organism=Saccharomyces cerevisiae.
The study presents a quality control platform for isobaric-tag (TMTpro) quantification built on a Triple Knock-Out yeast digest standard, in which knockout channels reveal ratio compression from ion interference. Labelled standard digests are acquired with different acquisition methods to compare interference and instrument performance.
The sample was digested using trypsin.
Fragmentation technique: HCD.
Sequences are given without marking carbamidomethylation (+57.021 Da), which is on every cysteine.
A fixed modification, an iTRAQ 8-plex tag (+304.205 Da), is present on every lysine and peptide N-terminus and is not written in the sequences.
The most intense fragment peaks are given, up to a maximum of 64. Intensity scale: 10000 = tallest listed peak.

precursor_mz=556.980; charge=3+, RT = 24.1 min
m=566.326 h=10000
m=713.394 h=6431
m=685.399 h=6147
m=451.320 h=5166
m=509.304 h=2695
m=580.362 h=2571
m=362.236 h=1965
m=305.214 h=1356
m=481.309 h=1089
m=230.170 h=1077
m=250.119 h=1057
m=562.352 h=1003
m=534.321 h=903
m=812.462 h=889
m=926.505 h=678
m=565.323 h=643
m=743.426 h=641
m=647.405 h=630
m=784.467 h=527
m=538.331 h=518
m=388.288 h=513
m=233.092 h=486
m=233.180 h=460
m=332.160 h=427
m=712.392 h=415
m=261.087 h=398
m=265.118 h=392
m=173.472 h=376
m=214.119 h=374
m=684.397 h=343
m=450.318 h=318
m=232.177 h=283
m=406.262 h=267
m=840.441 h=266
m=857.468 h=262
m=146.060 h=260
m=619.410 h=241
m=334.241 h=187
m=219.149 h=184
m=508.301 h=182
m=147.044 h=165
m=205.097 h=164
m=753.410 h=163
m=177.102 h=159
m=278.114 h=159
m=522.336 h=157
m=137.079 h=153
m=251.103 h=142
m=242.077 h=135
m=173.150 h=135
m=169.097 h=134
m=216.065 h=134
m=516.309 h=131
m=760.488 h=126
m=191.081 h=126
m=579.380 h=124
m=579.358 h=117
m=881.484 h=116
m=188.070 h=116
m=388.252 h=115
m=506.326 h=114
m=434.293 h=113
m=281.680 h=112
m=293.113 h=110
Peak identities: y1 = 451.320, y2 = 580.362, y3 = 743.426, y4 = 857.468, b1 = 362.236, b2 = 509.304, b3 = 566.326, b4 = 713.394, b5 = 812.462, b6 = 926.505, y1-NH3 = 434.293, y2-H2O = 562.352, y2-H2O^2 = 281.680, y4-NH3 = 840.441, a1 = 334.241, a2 = 481.309, a3 = 538.331, a4 = 685.399, a5 = 784.467, int FG-CO = 177.102, int FG = 205.097, int VN = 214.119, int NY-CO = 250.119, int YE-CO = 265.118, int NY = 278.114, int YE = 293.113, whole tag = 305.214
Match: GFGFVNYEK, probability 99%
PTMs: only the fixed ones | Theoretical neutral mass: 1667.9133 Da | Intensity explained: 81% | Bond coverage: 8 of 8 | Source protein: Polyadenylate-binding protein, cytoplasmic and nuclear (PAB1, P04147) | Organism: Saccharomyces cerevisiae | Observed mass: 1667.918 Da | Stretches of unproven order: none